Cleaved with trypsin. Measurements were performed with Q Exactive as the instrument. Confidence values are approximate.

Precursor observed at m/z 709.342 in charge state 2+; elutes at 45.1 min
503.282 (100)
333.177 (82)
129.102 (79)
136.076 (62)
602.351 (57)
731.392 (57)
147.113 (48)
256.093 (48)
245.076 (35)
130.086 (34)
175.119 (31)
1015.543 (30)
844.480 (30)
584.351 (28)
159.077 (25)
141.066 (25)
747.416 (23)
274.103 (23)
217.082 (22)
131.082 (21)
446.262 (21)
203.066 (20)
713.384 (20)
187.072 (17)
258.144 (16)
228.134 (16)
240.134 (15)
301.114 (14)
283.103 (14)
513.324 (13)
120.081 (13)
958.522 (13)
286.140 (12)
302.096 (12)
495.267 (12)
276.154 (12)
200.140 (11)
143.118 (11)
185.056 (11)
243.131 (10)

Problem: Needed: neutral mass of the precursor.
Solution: That works out to 1416.669 Da: (m/z − 1.00728) × 2.

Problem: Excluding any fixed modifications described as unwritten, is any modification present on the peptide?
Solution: None to report.

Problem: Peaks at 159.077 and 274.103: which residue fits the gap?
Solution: The spacing of 115.026 matches aspartate (D), whose residue mass is 115.027.

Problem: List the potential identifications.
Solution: ASDEGNIEVGIGEK
Match confidence: 0.99
Lower-ranked matches: none found

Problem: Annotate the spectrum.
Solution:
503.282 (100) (y5)
333.177 (82) (y3)
129.102 (79) (y1-H2O)
136.076 (62) (none)
602.351 (57) (y6)
731.392 (57) (y7)
147.113 (48) (y1)
256.093 (48) (b3-H2O)
245.076 (35) (int DE)
130.086 (34) (y1-NH3)
175.119 (31) (none)
1015.543 (30) (y10)
844.480 (30) (y8)
584.351 (28) (none)
159.077 (25) (b2)
141.066 (25) (b2-H2O)
747.416 (23) (none)
274.103 (23) (b3)
217.082 (22) (int DE-CO)
131.082 (21) (a2)
446.262 (21) (y4)
203.066 (20) (int SD)
713.384 (20) (y7-H2O)
187.072 (17) (int EG)
258.144 (16) (y2-H2O)
228.134 (16) (int NI)
240.134 (15) (none)
301.114 (14) (int EGN)
283.103 (14) (int EGN-H2O)
513.324 (13) (none)
120.081 (13) (none)
958.522 (13) (y9)
286.140 (12) (int EVG)
302.096 (12) (int DEG)
495.267 (12) (none)
276.154 (12) (y2)
200.140 (11) (int NI-CO)
143.118 (11) (none)
185.056 (11) (int SD-H2O)
243.131 (10) (none)

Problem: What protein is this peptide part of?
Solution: Beta sliding clamp (dnaN, Q73R60), residues 208 to 221.